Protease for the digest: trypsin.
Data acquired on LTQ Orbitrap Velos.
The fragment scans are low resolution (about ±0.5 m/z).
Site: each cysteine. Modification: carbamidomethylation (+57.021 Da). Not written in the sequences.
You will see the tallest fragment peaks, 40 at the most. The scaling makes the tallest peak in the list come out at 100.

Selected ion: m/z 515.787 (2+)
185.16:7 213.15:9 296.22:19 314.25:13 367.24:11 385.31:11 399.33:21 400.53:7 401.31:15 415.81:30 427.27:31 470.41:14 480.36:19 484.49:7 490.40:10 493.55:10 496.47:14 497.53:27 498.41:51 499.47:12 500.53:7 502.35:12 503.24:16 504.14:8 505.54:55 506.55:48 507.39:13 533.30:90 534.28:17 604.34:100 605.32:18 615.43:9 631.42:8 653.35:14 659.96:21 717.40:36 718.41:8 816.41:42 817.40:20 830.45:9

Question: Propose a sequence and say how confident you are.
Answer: LSLIAPM[+15.9949]NR
Estimated probability: 98%
Also possible: n/a

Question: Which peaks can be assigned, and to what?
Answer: 296.22 = b3-18; 314.25 = b3; 399.33 = a4; 415.81 = y7^2; 427.27 = b4; 470.41 = a5; 480.36 = b5-18; 498.41 = b5; 499.47 = b5 iso1; 533.30 = y4; 534.28 = y4 iso1; 604.34 = y5; 605.32 = y5 iso1; 717.40 = y6; 718.41 = y6 iso1; 830.45 = y7